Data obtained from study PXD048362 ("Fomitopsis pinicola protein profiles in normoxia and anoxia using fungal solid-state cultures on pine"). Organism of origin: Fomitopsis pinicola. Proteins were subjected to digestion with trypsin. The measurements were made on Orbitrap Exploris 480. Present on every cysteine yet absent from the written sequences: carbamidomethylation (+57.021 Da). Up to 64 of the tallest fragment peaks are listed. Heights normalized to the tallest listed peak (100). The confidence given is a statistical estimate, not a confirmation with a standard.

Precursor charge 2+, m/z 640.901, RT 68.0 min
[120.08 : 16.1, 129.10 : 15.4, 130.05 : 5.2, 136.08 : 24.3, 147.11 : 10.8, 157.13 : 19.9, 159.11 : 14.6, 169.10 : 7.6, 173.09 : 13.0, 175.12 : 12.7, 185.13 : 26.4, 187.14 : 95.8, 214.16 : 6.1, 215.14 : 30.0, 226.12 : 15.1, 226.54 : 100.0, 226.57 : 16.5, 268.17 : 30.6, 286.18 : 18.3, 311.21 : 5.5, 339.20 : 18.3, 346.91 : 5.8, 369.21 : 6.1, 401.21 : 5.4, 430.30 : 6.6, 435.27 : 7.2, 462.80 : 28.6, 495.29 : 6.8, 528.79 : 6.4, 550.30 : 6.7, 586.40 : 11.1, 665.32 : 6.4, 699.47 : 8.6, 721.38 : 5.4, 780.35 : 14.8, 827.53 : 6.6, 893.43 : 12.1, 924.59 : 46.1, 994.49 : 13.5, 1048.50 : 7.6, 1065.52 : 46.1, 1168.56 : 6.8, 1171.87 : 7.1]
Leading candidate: ALTAPQLGVVALK (confidence 99%)
PTMs: none | Monoisotopic mass: 1279.7864 Da | Intensity explained: 32% | Protein match: acetyl-CoA C-acetyltransferase (FOMPIDRAFT_1025840, S8DPX5) | Protein positions: 51-63
Peak assignments:
- 147.11: y1
- 430.30: y4
- 586.40: y6
- 699.47: y7
- 827.53: y8
- 924.59: y9
- 462.80: y9²⁺
- 185.13: b2
- 286.18: b3
- 129.10: y1-H2O
- 268.17: b3-H2O
- 339.20: b4-H2O
- 157.13: a2